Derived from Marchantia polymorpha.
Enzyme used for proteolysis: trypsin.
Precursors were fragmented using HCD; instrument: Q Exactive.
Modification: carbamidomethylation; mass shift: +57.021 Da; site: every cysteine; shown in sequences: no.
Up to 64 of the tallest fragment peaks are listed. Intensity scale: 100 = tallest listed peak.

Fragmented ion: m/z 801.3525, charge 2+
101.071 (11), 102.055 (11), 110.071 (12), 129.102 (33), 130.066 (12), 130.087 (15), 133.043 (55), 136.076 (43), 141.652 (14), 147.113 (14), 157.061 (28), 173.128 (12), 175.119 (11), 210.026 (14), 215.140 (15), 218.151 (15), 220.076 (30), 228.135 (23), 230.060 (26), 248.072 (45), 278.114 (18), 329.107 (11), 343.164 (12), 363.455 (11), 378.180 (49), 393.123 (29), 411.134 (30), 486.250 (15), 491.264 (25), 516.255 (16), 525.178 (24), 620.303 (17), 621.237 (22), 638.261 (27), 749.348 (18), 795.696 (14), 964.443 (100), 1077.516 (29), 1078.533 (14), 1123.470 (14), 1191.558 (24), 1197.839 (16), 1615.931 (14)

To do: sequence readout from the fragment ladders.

From precursor m/z 801.3525 and charge 2+, the neutral mass comes to 1600.690 Da.

Here is the y series, read from the C-terminus and starting from water plus a proton (19.018):
y1 147.113: +128.095 = K
y2 218.151: +71.038 = A
y3 378.180: +160.029 = C(+57.02)
y4 491.264: +113.084 = L/I
y5 620.303: +129.039 = E
y6 749.348: +129.045 = E
y8 964.443: +215.095 = a gap (could be N + T, or Q + S, in either order)
y9 1077.516: +113.073 = L/I
y10 1191.558: +114.042 = N
What is left from the last y ion to MH+: 410.14 = a gap, left open

The b-ion series, read from the N-terminus, with a start of 1.007 (one proton):
b2 248.072: +247.065 = a gap (could be C(+57.02) + S, in either order)
b3 411.134: +163.062 = Y
b4 525.178: +114.044 = N
b5 638.261: +113.083 = L/I

What the steps support is <247.065>YNL<215.095>EELCAK; they leave the rest open. L stands for leucine or isoleucine, which have the same mass.

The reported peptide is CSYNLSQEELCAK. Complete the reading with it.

247.065 Da is C(+57.02)S, whose residues add up to 247.063.
215.095 Da is SQ, whose residues add up to 215.091.
The peptide's calculated mass is 1600.686 Da.

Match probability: 0.99
Fragment assignments: y1 +K (147.113); y2 +A (218.151); y3 +C (378.180); y4 +L (491.264); y5 +E (620.303); y6 +E (749.348); y8 +SQ (964.443); y9 +L (1077.516); y10 +N (1191.558); b2 +CS (248.072); b3 +Y (411.134); b4 +N (525.178); b5 +L (638.261); y1-H2O (129.102); y1-NH3 (130.087); b2-H2O (230.060); b3-H2O (393.123); b5-NH3 (621.237); a1 (133.043); a2 (220.076); internal-NL (228.135); internal-YN (278.114); immonium Q (101.071); immonium E (102.055); immonium Y (136.076)